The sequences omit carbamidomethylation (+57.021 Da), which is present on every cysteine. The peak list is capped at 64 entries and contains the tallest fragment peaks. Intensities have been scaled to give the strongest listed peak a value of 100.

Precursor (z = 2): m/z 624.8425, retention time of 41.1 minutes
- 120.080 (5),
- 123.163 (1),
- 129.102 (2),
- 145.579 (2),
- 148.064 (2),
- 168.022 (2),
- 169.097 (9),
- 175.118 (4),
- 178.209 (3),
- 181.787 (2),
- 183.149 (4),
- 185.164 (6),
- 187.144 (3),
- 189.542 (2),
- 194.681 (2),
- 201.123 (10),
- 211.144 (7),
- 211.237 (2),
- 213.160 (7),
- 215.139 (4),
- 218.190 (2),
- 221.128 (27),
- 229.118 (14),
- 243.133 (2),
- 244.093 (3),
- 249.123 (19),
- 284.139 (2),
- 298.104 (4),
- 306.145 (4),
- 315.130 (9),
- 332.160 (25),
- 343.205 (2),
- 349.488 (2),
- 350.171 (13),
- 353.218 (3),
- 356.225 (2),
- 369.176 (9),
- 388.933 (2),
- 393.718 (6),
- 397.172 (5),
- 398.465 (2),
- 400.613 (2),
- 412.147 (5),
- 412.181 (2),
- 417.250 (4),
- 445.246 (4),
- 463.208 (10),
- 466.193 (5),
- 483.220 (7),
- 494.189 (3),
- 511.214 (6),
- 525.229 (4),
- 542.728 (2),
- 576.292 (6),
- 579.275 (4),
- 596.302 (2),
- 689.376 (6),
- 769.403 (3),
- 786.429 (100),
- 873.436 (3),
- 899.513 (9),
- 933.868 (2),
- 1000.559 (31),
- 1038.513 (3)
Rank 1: TFTLPLIAGCR
Estimated confidence: high
Could also be: n/a
Chemical formula: C56H93N15O15S
Calculated monoisotopic mass: 1247.6696 Da
Error: +0.7 ppm
From protein: Beta-1,3-glucanase-like protein Glycoside hydrolase family 64 (Fjoh_4176, A5FC90)
Position in protein: 109-119
Protein's organism: Flavobacterium johnsoniae
Observed mass: 1247.670 Da
Stretches of unproven order: T1-F2, A8-C10
Marked peaks: 120.080: imm. F, 175.118: y1, 183.149: internal-LP-CO, 187.144: internal-TL-CO, 211.144: internal-LP, 215.139: internal-TL, 221.128: a2, 249.123: b2, 332.160: b3-H2O, 350.171: b3, 393.718: y7 2+, 445.246: b4-H2O, 463.208: y4, 576.292: y5, 689.376: y6, 769.403: y7-NH3, 786.429: y7, 899.513: y8, 1000.559: y9

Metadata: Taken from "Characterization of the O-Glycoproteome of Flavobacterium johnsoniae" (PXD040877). In terms of species, the sample is from Flavobacterium johnsoniae UW101. Sample conditions: strain: UW101; extract: SDS-PAGE gel bands, trypsin digest. The protease here was trypsin. Acquisition instrument: Orbitrap Fusion Lumos.